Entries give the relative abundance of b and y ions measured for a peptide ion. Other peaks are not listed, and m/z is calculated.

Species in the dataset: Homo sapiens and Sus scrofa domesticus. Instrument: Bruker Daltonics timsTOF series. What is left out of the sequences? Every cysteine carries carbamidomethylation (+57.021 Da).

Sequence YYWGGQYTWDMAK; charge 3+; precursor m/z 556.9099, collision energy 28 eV
[
* 349.1904 -> 0.58 <y3>
* 376.1758 -> 0.63 <y6^2>
* 464.2173 -> 0.58 <y4>
* 513.2133 -> 0.24 <b3>
* 570.2347 -> 0.60 <b4>
* 627.2562 -> 0.31 <b5>
* 650.2966 -> 0.69 <y5>
* 671.7979 -> 0.69 <y11^2>
* 751.3444 -> 0.33 <y6>
* 753.3295 -> 0.74 <y12^2>
* 755.3148 -> 1.00 <b6>
* 914.4077 -> 0.37 <y7>
* 918.3781 -> 0.51 <b7>
* 1099.4877 -> 0.44 <y9>
]

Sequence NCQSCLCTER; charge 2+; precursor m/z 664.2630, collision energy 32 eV
[
* 275.0808 -> 0.53 <b2>
* 304.1616 -> 0.44 <y2>
* 403.1394 -> 0.38 <b3>
* 405.2092 -> 0.87 <y3>
* 490.1714 -> 0.79 <b4>
* 565.2399 -> 0.54 <y4>
* 678.3239 -> 1.00 <y5>
* 838.3546 -> 0.25 <y6>
* 925.3866 -> 0.55 <y7>
* 1053.4452 -> 0.30 <y8>
]

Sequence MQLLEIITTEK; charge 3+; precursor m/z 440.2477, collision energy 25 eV
[
* 260.1064 -> 0.30 <b2>
* 276.1554 -> 0.35 <y2>
* 373.1904 -> 0.23 <b3>
* 377.2031 -> 0.23 <y3>
* 417.2344 -> 0.27 <y7^2>
* 478.2508 -> 1.00 <y4>
* 486.2745 -> 0.22 <b4>
* 591.3348 -> 0.14 <y5>
* 615.3171 -> 0.28 <b5>
* 704.4189 -> 0.23 <y6>
* 728.4011 -> 0.18 <b6>
* 833.4615 -> 0.17 <y7>
]

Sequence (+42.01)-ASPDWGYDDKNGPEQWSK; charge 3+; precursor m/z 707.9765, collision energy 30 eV
[
* 413.1667 -> 0.09 <b4>
* 548.2827 -> 0.46 <y4>
* 594.7858 -> 0.49 <y10^2>
* 599.2460 -> 0.56 <b5>
* 677.3253 -> 0.49 <y5>
* 733.8309 -> 0.66 <y12^2>
* 762.3417 -> 0.62 <y13^2>
* 819.3308 -> 0.45 <b7>
* 831.3995 -> 0.28 <y7>
* 855.3813 -> 0.83 <y14^2>
* 912.8948 -> 0.70 <y15^2>
* 945.4424 -> 0.10 <y8>
* 961.4212 -> 1.00 <y16^2>
* 988.4083 -> 0.85 <b17^2>
* 1004.9372 -> 0.44 <y17^2>
* 1049.3846 -> 0.38 <b9>
]

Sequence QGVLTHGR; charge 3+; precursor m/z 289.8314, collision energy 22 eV
[
* 232.1404 -> 0.61 <y2>
* 235.6271 -> 1.00 <y4^2>
* 285.1557 -> 0.64 <b3>
* 369.1993 -> 0.75 <y3>
* 370.2141 -> 0.51 <y7^2>
* 470.2470 -> 0.85 <y4>
* 583.3311 -> 0.75 <y5>
* 682.3995 -> 0.09 <y6>
]

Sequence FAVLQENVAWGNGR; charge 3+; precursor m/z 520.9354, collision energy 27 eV
[
* 295.1457 -> 1.00 <y5^2>
* 318.1812 -> 0.70 <b3>
* 403.2048 -> 0.70 <y4>
* 431.2653 -> 0.28 <b4>
* 559.3239 -> 0.26 <b5>
* 589.2841 -> 0.73 <y5>
* 660.3212 -> 0.52 <y6>
* 688.3665 -> 0.51 <b6>
* 759.3896 -> 0.34 <y7>
* 802.4094 -> 0.46 <b7>
]